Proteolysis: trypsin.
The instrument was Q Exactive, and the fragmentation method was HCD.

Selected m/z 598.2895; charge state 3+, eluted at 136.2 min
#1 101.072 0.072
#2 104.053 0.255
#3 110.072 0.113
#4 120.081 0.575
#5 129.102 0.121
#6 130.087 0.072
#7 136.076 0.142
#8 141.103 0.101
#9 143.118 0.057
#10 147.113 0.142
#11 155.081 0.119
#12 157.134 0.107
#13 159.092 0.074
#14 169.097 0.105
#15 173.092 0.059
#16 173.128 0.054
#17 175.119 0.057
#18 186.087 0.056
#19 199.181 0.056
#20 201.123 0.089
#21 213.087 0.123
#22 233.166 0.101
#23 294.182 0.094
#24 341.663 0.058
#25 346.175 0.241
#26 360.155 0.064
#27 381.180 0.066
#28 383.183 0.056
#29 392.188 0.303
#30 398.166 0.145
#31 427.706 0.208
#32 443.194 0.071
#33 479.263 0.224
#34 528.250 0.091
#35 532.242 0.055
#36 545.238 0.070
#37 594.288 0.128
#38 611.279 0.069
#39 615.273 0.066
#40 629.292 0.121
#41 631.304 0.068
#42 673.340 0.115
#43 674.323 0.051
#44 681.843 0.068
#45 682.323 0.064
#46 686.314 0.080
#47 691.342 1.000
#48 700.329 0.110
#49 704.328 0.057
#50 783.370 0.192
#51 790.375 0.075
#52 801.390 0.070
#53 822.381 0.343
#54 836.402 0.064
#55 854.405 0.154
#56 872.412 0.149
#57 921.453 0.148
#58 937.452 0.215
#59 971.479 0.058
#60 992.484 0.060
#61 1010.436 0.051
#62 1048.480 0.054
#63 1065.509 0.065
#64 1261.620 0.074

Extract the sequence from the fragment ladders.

The precursor, m/z 598.2895 with charge state 3+, has neutral mass 1791.847 Da.

The y ladder begins at 19.018 (water plus a proton) and is read from the C-terminus:
y1 147.113: +128.095 = K
y2 294.182: +147.069 = F
y4 479.263: +185.081 = a gap that could be A + N, or G + Q
y5 594.288: +115.025 = D
y6 691.342: +97.054 = P
y7 822.381: +131.039 = M
y8 921.453: +99.072 = V
y9 992.484: +71.031 = A
From: last y ion; to: whole peptide (MH+); difference: 800.37 = a gap, left open

For the b series, read from the N-terminus and start from a proton (1.007):
b2 169.097: +168.090 = a gap that could be A + P
b4 381.180: +212.083 = a gap that could be D + P
b5 528.250: +147.070 = F
b6 629.292: +101.042 = T
b7 700.329: +71.037 = A
b8 801.390: +101.061 = T
b9 872.412: +71.022 = A
b10 971.479: +99.067 = V

These steps get as far as [gap 168.090][gap 212.083]FTATAVMPD[gap 185.081]FK, leaving the gaps open.

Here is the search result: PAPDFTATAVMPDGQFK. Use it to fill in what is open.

- PA: calculated 168.090, observed 168.090
- PD: calculated 212.080, observed 212.083
- GQ: calculated 185.080, observed 185.081
Calculated mass 1791.850 Da; observed 1791.847 Da.

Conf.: firm, 99%
What each peak is: Imm-Q (101.072) | Imm-M (104.053) | Imm-F (120.081) | y1-H2O+ (129.102) | y1-NH3+ (130.087) | a2+ (141.103) | y1+ (147.113) | int. TA-H2O (155.081) | b2+ (169.097) | int. TA (173.092) | int. GQ (186.087) | int. PD (213.087) | y2+ (294.182) | y6++ (346.175) | int. PDF (360.155) | b4+ (381.180) | int. PDGQ (398.166) | int. VMPD (443.194) | y4+ (479.263) | b5+ (528.250) | int. PDFTA (532.242) | int. PDGQF (545.238) | y5+ (594.288) | b6-H2O+ (611.279) | b6+ (629.292) | y6-H2O+ (673.340) | y6-NH3+ (674.323) | b7-H2O+ (682.323) | y6+ (691.342) | b7+ (700.329) | b8-H2O+ (783.370) | b8+ (801.390) | y7+ (822.381) | b9-H2O+ (854.405) | b9+ (872.412) | y8+ (921.453) | b10+ (971.479) | y9+ (992.484)